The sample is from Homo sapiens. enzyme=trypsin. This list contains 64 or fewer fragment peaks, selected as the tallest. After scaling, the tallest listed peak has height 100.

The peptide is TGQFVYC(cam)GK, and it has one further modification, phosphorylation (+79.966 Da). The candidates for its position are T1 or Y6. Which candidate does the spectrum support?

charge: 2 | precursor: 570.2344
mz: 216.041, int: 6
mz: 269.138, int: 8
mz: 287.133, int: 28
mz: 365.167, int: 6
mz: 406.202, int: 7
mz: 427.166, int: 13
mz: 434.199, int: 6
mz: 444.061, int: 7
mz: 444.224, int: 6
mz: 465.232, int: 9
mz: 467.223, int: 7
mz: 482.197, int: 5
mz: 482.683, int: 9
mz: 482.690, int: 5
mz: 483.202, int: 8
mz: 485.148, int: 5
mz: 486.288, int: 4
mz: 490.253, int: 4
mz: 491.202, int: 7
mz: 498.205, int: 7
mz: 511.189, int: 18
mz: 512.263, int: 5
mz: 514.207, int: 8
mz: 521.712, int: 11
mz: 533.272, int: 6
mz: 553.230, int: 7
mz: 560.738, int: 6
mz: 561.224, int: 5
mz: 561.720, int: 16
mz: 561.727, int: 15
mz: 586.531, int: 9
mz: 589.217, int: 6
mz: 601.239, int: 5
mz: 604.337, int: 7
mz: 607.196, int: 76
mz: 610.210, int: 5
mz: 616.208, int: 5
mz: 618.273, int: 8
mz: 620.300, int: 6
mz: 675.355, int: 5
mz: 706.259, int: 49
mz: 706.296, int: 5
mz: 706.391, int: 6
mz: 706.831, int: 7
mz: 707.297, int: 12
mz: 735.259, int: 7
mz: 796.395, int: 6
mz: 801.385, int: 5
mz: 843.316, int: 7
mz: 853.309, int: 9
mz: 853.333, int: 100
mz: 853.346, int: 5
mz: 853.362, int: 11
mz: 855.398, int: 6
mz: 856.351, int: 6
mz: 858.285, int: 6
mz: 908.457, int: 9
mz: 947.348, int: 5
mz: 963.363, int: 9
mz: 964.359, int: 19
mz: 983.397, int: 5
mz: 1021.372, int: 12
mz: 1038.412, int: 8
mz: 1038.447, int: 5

Modified at Y6: TGQFVY(ph)C(cam)GK. Y6 fits y4+ at 607.196, y5+ at 706.259 and y6+ at 853.333; the alternative, T1, fails to.

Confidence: very strong, 99%
Peaks accounted for: [(216.04, "imm Y(ph)"), (287.13, "b3+"), (427.17, "y6++"), (434.20, "b4+"), (482.68, "y7-NH3++"), (491.20, "y7++"), (511.19, "y8-NH3++"), (533.27, "b5+"), (561.22, "precursor-H2O++"), (561.72, "precursor-NH3++"), (607.20, "y4+"), (706.26, "y5+"), (853.33, "y6+"), (964.36, "y7-NH3+"), (1021.37, "y8-NH3+"), (1038.41, "y8+")]